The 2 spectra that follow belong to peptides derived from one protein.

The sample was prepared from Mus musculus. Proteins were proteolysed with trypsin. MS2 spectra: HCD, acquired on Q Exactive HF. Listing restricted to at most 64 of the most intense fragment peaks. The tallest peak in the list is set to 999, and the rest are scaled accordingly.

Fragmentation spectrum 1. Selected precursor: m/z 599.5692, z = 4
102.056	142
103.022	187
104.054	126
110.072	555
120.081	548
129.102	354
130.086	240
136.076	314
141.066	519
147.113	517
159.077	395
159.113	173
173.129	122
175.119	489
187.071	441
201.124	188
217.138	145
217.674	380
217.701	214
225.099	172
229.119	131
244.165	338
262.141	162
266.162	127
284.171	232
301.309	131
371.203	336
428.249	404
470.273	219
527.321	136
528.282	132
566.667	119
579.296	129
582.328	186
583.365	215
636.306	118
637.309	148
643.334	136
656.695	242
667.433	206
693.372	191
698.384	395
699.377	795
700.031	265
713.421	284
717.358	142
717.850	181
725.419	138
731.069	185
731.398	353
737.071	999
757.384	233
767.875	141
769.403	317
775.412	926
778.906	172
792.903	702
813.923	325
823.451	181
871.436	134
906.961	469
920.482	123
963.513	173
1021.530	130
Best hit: ADIEEIRSGRLSQELDLVSHK, near certain
Marked peaks:
- imm. E, 102.056
- imm. H, 110.072
- y1-H2O, 129.102
- y1-NH3, 130.086
- y1, 147.113
- a2, 159.077
- int. LS-CO, 173.129
- b2, 187.071
- int. LS, 201.124
- int. SH, 225.099
- int. DI, 229.119
- y2-H2O, 266.162
- y2, 284.171
- y3, 371.203
- y4, 470.273
- int. EEIR, 528.282
- y5, 583.365
- y6, 698.384
- y18+++, 699.377
- y19+++, 737.071
- y20+++, 775.412
- b14++, 792.903
- b16++, 906.961
- b17++, 963.513

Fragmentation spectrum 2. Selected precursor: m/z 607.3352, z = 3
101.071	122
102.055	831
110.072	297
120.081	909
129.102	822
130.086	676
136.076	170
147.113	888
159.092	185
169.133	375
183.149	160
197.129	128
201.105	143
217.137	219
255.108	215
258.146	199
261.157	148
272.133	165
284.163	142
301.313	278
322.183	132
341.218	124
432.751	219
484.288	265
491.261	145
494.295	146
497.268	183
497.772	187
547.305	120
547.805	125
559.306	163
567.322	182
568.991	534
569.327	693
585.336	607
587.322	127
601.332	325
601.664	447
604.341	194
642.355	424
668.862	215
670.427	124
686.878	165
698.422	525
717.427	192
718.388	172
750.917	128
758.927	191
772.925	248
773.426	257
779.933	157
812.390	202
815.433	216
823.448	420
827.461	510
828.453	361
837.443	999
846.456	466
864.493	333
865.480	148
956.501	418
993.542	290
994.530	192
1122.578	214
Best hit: DRLVTLEEFLRATEK, near certain
Marked peaks:
- imm. E, 102.055
- imm. F, 120.081
- y1-H2O, 129.102
- y1-NH3, 130.086
- y1, 147.113
- b2-NH3, 255.108
- y2-H2O, 258.146
- b2, 272.133
- b5-H2O++, 284.163
- y7++, 432.751
- b4, 484.288
- y8++, 497.268
- y8++ 13C, 497.772
- b5-H2O, 567.322
- y14+++, 568.991
- y14+++ 13C, 569.327
- b5, 585.336
- y5-NH3, 587.322
- p-H2O+++, 601.332
- p-NH3+++, 601.664
- y5, 604.341
- y11++, 668.862
- a6, 670.427
- b11++, 686.878
- b6, 698.422
- y6, 717.427
- y12++, 718.388
- b13++, 772.925
- b13++ 13C, 773.426
- b7, 827.461
- b14-H2O++, 828.453
- b14++, 837.443
- y7, 864.493
- b8, 956.501
- y8, 993.542
- y9, 1122.578

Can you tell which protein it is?
Nucleobindin-2 (Nucb2, P81117).

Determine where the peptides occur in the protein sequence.
ADIEEIRSGRLSQELDLVSHK (78-98), DRLVTLEEFLRATEK (310-324).

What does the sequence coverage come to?
The covered part amounts to 36 of 420 residues (9%).